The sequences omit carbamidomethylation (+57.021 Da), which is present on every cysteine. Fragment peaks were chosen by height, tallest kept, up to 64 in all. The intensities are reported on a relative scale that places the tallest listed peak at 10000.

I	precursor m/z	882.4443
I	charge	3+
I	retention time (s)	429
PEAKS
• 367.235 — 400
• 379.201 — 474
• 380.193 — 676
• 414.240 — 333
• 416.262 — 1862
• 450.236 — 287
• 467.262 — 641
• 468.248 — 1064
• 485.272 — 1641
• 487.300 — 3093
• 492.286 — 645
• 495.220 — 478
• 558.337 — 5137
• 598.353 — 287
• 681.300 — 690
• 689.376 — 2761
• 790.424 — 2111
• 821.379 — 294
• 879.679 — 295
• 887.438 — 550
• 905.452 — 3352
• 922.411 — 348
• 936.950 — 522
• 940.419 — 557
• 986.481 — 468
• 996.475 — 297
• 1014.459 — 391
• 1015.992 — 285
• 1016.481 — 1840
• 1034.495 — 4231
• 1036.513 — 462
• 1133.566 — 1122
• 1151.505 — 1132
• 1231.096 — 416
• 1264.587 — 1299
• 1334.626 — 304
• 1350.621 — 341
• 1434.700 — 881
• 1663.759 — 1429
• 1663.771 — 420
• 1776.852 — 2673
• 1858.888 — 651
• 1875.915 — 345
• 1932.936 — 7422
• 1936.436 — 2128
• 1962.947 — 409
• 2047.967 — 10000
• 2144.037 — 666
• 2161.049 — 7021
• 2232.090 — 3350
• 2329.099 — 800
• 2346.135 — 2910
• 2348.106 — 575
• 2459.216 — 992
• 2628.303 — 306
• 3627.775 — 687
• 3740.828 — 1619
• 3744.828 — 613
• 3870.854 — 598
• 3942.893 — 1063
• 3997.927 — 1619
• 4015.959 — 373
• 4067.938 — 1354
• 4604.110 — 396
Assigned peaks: 379.20 = y3, 414.24 = b4, 467.26 = b5-H2O, 468.25 = b5-NH3, 485.27 = b5, 492.29 = y4, 495.22 = int(IHDE), 598.35 = b6, 1151.51 = y9, 1264.59 = y10, 1434.70 = y12, 1663.76 = y14, 1776.85 = y15, 1932.94 = y17, 2047.97 = y18, 2144.04 = y19-NH3, 2161.05 = y19, 2232.09 = y20, 2329.10 = y21-NH3, 2346.14 = y21, 2459.22 = y22
Best candidate: SVLNAIDGVINDGIIHDEYDIMTK
Confidence: near certain, 99%
Mods: none; Calculated monoisotopic mass: 2644.3054 Da; Intensity explained: 50%; Backbone bonds with an ion: 13 of 23; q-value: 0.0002; Neutral mass: 2644.311 Da; Order not fixed by the main ion series: S1-V2, G8-V9, N11-D12, G13-I14, H16-D20, M22-K24

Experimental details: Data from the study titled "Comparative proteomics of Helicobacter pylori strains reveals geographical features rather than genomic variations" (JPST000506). Conditions of this sample: organism: Helicobacter pylori. Digested with trypsin.